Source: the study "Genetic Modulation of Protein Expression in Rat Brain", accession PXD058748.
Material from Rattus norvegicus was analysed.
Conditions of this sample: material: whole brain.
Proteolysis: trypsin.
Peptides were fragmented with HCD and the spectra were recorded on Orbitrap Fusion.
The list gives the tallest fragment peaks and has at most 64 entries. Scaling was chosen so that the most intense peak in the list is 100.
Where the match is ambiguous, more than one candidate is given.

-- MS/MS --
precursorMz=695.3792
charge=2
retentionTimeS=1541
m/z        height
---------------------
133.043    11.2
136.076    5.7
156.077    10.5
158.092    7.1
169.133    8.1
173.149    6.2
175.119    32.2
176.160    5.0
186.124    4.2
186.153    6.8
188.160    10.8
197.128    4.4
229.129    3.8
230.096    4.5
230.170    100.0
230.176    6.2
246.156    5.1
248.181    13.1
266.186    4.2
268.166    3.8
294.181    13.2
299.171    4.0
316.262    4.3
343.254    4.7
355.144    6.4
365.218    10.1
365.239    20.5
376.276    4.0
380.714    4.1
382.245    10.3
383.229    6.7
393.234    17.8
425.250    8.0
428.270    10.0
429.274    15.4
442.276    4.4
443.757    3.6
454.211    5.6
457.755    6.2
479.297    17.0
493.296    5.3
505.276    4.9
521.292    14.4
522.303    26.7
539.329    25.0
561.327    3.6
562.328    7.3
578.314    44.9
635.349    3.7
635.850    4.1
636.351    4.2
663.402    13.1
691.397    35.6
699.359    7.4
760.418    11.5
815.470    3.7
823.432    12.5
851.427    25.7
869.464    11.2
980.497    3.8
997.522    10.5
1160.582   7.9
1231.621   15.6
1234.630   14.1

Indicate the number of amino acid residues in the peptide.
10 residues.

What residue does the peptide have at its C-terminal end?
R, arginine.

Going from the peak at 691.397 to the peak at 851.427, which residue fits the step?
The interval measures 160.030 and matches cysteine (C) with carbamidomethylation, residue mass 160.031.

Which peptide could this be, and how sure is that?
(+229.16)-YQGIC(+57.02)PPVAR (99%)

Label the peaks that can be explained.
133.04 is immonium C(cam); 136.08 is immonium Y; 158.09 is y1-NH3; 169.13 is internal PV-CO; 175.12 is y1; 197.13 is internal PV; 229.13 is y2-NH3; 230.17 is tag ion; 246.16 is y2; 268.17 is internal PVA; 294.18 is internal PPV; 299.17 is internal QGI; 355.14 is internal C(+57.02)PP; 365.22 is internal PPVA; 365.24 is a1; 393.23 is b1; 425.25 is y4-NH3; 442.28 is y4; 454.21 is internal C(+57.02)PPV; 493.30 is a2; 521.29 is b2; 522.30 is y5-NH3; 539.33 is y5; 578.31 is b3; 663.40 is a4; 691.40 is b4; 699.36 is y6; 823.43 is a5; 851.43 is b5; 869.46 is y8; 980.50 is y9-NH3; 997.52 is y9

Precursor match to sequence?
We calculate m/z 695.3791, so the error is +0.1 ppm.

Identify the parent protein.
Angiotensin-converting enzyme (Ace, P47820), residues 505 to 514.

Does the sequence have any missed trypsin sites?
No, none.

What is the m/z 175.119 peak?
m/z 175.119 is y1: the last residue (R), charge 1+.